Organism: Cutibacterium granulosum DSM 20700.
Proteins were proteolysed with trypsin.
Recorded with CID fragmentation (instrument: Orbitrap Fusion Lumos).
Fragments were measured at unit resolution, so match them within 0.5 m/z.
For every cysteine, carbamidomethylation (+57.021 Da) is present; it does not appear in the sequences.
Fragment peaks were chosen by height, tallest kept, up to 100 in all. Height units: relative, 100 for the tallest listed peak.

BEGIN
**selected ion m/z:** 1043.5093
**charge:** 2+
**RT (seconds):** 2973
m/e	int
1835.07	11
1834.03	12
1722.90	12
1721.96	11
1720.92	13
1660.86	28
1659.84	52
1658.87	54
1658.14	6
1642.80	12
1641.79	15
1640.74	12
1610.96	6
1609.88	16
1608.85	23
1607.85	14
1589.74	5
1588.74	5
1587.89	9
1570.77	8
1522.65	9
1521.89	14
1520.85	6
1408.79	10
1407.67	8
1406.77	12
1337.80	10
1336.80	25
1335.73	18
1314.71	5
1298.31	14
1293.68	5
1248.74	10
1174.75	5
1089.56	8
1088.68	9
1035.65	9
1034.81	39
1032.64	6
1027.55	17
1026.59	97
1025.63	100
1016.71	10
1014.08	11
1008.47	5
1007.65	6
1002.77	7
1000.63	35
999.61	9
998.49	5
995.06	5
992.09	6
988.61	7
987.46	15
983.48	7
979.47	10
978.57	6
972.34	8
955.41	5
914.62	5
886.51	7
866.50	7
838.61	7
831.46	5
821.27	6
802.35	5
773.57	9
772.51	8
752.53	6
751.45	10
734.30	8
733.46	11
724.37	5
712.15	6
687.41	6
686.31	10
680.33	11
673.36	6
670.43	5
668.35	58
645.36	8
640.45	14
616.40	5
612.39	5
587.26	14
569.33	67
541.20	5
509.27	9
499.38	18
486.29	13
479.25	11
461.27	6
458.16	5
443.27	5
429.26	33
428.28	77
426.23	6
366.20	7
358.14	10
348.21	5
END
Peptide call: HN[Deamidated]IISNASCTTNCLAPLAK
P(correct): 95%
Also possible: none
Elemental formula: C86H144N26O30S2 | Mass error: +2.7 ppm | Matched intensity: 43% | Bond coverage: 14 of 18 | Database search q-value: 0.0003 | Protein: Glyceraldehyde-3-phosphate dehydrogenase (H641_06730, U1EWK7) | Taxon: Cutibacterium granulosum | Measured neutral mass: 2085.004 Da
Peak assignments: [(428.28, "y_4"), (499.38, "y_5"), (612.39, "y_6"), (772.51, "y_7"), (886.51, "y_8"), (987.46, "y_9"), (1088.68, "y_10"), (1248.74, "y_11"), (1335.73, "y_12"), (668.35, "y_12²⁺"), (1406.77, "y_13"), (1520.85, "y_14"), (1607.85, "y_15"), (1720.92, "y_16"), (1834.03, "y_17"), (366.20, "b_3"), (479.25, "b_4"), (680.33, "b_6"), (751.45, "b_7"), (838.61, "b_8"), (998.49, "b_9"), (1314.71, "b_12"), (1587.89, "b_14"), (1658.87, "b_15"), (348.21, "b_3-H2O"), (461.27, "b_4-H2O"), (733.46, "b_7-H2O"), (1570.77, "b_14-NH3"), (1640.74, "b_15-H2O"), (1641.79, "b_15-NH3"), (1034.81, "precursor-H2O²⁺"), (752.53, "b_7+i"), (988.61, "y_9+i"), (1089.56, "y_10+i"), (1407.67, "y_13+i"), (1588.74, "b_14+i"), (1642.80, "b_15-NH3+i"), (1659.84, "b_15+i"), (1721.96, "y_16+i"), (1835.07, "y_17+i")]